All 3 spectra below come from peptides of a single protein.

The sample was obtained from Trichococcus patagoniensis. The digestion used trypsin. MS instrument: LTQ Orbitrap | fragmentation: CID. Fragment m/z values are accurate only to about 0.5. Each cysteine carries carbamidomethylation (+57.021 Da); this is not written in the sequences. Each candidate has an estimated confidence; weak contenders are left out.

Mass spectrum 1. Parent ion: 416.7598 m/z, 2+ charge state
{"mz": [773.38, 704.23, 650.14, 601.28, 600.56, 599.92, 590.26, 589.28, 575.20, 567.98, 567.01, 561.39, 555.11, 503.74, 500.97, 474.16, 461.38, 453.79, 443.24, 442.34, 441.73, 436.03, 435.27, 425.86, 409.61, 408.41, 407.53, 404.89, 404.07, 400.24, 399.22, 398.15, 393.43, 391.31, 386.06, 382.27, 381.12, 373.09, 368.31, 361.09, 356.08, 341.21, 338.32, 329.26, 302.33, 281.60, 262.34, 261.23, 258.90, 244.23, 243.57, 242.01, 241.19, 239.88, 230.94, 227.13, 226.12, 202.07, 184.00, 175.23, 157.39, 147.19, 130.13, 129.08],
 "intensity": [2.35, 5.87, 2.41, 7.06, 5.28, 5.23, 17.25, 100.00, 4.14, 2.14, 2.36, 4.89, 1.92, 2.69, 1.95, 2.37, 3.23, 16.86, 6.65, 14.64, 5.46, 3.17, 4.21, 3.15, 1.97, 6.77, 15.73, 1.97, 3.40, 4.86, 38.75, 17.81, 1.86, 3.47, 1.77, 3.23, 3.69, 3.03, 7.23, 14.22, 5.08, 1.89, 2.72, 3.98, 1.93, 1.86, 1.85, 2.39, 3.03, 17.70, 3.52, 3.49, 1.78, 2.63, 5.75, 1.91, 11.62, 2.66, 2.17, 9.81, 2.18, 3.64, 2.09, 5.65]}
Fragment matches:
147.19	y1 +K
244.23	y2 +P
391.31	y3 +F
329.26	b3 +RTA
442.34	b4 +I
589.28	b5 +F
226.12	y2-18
407.53	precursor-18^2
590.26	b5 13C
Sequence: RTAIFPK
How sure: 99%

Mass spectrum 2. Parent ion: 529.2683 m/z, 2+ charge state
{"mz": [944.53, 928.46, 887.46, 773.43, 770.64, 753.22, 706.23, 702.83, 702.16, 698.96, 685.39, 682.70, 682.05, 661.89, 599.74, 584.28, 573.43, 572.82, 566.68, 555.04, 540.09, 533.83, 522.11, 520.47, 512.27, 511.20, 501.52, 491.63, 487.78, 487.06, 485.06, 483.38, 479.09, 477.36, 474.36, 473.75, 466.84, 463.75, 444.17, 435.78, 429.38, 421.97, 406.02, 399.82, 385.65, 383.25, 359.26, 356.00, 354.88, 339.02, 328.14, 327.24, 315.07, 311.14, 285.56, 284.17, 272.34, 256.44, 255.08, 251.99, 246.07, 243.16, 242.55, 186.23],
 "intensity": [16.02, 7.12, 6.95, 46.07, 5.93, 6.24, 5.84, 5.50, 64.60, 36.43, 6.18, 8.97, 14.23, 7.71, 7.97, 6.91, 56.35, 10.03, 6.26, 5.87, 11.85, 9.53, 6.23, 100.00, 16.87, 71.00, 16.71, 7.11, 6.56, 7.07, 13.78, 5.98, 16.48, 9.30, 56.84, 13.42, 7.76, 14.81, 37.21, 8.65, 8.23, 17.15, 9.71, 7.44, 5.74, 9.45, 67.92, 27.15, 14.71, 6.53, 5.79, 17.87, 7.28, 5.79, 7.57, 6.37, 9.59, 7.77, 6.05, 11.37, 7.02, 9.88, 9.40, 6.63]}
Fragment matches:
359.26	y3 +SPR
474.36	y4 +D
573.43	y5 +V
702.16	y6 +E
773.43	y7 +A
444.17	y8^2 +N
944.53	y9 +G
356.00	b4
485.06	b5 +E
584.28	b6 +V
698.96	b7 +D
255.08	y2-17
555.04	y5-18
463.75	y9-18^2
339.02	b4-17
682.05	b7-17
520.47	precursor-18^2
Sequence: IGNAEVDSPR
How sure: 99%

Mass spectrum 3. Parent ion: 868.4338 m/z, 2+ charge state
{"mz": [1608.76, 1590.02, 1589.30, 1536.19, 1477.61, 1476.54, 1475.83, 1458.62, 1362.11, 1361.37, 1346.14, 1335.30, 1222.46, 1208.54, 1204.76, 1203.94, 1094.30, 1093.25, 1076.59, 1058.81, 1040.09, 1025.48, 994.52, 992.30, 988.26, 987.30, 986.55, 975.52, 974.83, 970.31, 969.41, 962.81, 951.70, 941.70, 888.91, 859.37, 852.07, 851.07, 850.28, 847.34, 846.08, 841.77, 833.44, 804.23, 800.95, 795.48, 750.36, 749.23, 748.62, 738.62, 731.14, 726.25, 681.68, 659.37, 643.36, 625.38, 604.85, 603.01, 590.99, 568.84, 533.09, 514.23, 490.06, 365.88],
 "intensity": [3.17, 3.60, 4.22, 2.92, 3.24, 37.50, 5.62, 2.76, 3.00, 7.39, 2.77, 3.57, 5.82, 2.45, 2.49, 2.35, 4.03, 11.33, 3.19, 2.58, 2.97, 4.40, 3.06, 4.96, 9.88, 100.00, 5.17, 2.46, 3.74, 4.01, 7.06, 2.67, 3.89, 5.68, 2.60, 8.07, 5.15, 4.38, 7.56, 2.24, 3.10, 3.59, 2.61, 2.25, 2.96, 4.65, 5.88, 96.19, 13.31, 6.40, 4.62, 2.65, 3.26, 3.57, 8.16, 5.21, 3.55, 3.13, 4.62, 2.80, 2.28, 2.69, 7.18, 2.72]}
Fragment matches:
749.23	y6
992.30	y8 +QD
1093.25	y9 +T
1222.46	y10 +E
804.23	y14^2
514.23	b5
643.36	b6 +E
987.30	b9 +TQD
1361.37	b12 +PNY
1476.54	b13 +D
731.14	y6-18
847.34	y7-17
726.25	b7-18
969.41	b9-18
1458.62	b13-18
859.37	precursor-18^2
750.36	y6 13C
988.26	b9 13C
1094.30	y9 13C
1477.61	b13 13C
Sequence: KGTNLETQDPNYDIK
How sure: 99%

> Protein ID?
Ribonucleoside-triphosphate reductase class III catalytic subunit (C8U37_11194, A0A2T5IJN1).

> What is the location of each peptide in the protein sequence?
IGNAEVDSPR (215-224), RTAIFPK (350-356), KGTNLETQDPNYDIK (363-377).

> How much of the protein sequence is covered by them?
Coverage 4% (32/740 residues).